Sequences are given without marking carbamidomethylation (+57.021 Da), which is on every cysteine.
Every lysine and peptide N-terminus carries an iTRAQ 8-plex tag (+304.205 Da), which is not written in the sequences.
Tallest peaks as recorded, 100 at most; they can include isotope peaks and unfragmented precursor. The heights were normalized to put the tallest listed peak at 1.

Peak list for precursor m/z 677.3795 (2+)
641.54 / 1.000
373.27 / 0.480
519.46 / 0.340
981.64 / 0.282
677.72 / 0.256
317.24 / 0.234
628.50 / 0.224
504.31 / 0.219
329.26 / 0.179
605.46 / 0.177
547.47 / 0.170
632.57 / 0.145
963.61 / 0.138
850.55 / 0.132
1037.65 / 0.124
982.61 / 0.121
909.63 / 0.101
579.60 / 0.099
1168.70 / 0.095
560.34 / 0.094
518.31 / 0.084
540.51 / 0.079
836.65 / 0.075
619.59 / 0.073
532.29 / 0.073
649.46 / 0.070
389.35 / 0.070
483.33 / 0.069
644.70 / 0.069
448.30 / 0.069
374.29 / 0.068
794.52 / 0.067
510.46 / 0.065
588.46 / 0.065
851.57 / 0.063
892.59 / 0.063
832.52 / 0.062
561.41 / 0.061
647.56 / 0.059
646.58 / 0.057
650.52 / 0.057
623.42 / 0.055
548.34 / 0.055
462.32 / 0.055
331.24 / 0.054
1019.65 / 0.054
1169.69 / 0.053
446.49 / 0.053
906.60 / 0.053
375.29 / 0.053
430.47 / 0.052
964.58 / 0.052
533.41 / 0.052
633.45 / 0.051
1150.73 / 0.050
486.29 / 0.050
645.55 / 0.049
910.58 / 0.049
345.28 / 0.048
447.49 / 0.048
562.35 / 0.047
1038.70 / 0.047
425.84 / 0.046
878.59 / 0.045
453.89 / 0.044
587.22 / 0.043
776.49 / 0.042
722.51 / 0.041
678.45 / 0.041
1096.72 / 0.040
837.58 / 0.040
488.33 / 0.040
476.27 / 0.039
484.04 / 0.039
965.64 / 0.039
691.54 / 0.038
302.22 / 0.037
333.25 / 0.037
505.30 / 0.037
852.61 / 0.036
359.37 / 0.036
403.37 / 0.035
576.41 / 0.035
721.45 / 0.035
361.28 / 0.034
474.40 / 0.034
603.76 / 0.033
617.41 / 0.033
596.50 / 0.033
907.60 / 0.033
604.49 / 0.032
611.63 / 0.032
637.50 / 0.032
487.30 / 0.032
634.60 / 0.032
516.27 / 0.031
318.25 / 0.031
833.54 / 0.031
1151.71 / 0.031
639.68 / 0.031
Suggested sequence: GREFGNLTR
Chance of being right: 0.85
Formula: C51[13C]7H96N19[15N]O17; Theoretical neutral mass: 1352.7468 Da; Precursor error: -1.7 ppm; Intensity explained: 5%; Backbone bonds with an ion: 3 of 8; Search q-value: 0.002; From protein: Cytochrome b-c1 complex subunit 8 (Uqcrq, Q7TQ16); Protein positions: 2-10; Residues the ladder does not order: G1-R2, E3-F4, G5-N6, L7-R9
Assignments: 389.35 = y3, 560.34 = y5, 518.31 = b2, 794.52 = b4, 486.29 = y4-NH3, 776.49 = b4-H2O

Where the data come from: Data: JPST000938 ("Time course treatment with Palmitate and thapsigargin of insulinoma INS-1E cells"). The sample under study is from Rattus rattus. Sample details: material: INS-1E insulinoma cells; strain: INS-1E. Proteins were digested with trypsin. Fragmentation was carried out by CID, with LTQ Orbitrap Velos as the instrument. MS2 resolution: low (0.5 m/z tolerance).